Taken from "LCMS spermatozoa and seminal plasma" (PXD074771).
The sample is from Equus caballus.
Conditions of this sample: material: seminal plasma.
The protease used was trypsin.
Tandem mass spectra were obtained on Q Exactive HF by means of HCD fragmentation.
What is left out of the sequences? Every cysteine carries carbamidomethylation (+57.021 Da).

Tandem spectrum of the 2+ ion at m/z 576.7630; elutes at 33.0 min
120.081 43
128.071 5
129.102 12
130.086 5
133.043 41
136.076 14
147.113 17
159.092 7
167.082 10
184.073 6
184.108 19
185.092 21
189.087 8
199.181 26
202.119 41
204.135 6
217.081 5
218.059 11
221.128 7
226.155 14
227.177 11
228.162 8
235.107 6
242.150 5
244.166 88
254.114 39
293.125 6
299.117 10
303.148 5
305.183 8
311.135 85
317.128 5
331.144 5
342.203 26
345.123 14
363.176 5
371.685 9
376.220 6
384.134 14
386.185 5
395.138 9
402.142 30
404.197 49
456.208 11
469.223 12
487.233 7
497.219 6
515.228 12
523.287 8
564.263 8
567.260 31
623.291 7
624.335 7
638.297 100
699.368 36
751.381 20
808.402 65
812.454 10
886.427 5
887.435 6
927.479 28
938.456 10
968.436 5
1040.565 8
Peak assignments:
147.11	y1 +K
244.17	y2 +P
404.20	y3 +C
567.26	y4 +Y
638.30	y5 +A
751.38	y6 +I
808.40	y7 +G
968.44	y8 +C
128.07	b1 +(+27.99)-V
185.09	b2 +G
345.12	b3 +C
402.14	b4 +G
515.23	b5 +I
129.10	y1-H2O
130.09	y1-NH3
226.16	y2-H2O
386.19	y3-H2O
311.14	y5-NH3 2+
167.08	b2-H2O
384.13	b4-H2O
497.22	b5-H2O
317.13	a3
487.23	a5
218.06	internal GC
235.11	internal AY
242.15	internal GIA
331.14	internal CGI
395.14	internal AYC
133.04	Imm-C(cam)
136.08	Imm-Y
Best hit: (+27.99)-VGCGIAYCPK
Est. probability: 0.85
Molecular formula: C49H77N13O15S2
Precursor mass error: +0.9 ppm
Share of listed intensity explained: 61%
Bond coverage: 9 of 9